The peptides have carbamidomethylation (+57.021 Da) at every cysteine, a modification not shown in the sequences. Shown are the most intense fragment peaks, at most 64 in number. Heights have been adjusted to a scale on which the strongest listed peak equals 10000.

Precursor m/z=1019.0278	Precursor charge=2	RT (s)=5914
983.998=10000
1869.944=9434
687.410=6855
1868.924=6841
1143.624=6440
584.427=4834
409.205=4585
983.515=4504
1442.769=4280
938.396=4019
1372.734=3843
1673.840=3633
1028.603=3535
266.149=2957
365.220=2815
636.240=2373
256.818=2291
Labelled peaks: {"y5": 687.410, "y8": 1028.603, "y9": 1143.624, "y12": 1442.769, "y16": 1868.924, "y17^2": 983.515, "b3": 266.149, "b4": 365.220, "int. PPVD": 409.205}
Potential peptides:
* APPVDDAEVDELVLQTK[Acetyl]R (prob. 90%)
Modified residues: acetylation on K17 | Chemical formula: C88H145N23O32 | Intensity explained: 51% | Backbone bonds with an ion: 8 of 17 | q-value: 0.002 | From protein: Tyrosine-protein kinase BAZ1B (BAZ1B, Q9UIG0) | Position in protein: 1319-1336 | Protein's organism: Homo sapiens | Neutral mass: 2036.041 Da

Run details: Source species: Homo sapiens. The sample: strain: HepG2; material: cells; health: hepatoblastoma; genotype: wild type; extract: lysine acetylation peptide enrichment (pan anti-Kac). Proteins were digested with trypsin. Spectra were acquired by HCD fragmentation; the instrument was Q Exactive HF.